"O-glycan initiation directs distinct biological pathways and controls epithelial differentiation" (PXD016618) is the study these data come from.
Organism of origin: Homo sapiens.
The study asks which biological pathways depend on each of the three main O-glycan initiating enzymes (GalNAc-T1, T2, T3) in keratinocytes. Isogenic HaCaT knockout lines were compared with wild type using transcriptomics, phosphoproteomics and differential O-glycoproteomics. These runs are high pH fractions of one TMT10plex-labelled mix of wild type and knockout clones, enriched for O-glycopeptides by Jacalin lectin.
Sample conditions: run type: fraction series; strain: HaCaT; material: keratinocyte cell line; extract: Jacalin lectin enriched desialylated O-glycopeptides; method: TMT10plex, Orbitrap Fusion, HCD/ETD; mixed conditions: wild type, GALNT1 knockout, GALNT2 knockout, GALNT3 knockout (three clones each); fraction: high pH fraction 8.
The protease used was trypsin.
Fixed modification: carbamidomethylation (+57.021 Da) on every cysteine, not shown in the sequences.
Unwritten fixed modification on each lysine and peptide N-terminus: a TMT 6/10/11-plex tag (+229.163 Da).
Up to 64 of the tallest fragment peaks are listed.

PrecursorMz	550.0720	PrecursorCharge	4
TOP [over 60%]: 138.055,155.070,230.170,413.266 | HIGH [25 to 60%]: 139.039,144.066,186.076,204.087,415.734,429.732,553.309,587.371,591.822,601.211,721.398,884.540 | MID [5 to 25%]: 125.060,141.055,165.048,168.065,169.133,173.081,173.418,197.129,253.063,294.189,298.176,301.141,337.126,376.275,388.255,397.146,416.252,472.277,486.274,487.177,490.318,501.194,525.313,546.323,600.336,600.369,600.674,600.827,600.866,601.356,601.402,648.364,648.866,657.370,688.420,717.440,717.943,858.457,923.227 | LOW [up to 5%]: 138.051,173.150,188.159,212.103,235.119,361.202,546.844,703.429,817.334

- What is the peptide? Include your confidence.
  WHPAHLQTLPVTPNK [near certain, 99%]

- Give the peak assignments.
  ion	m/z
tag ion	230.170
y3++	294.189
PVT internal	298.176
b4++	361.202
y1	376.275
a1	388.255
b1	416.252
b5++	429.732
b6++	486.274
y2	490.318
a2	525.313
b2	553.309
y3	587.371
b8-H2O++	591.822
b8++	600.827
b9-H2O++	648.364
b9-H2O++ iso1	648.866
b9++	657.370
y4	688.420
b4	721.398
b5	858.457
y6	884.540

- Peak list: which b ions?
  b1, b2, b4, b5, b6, b8 and b9.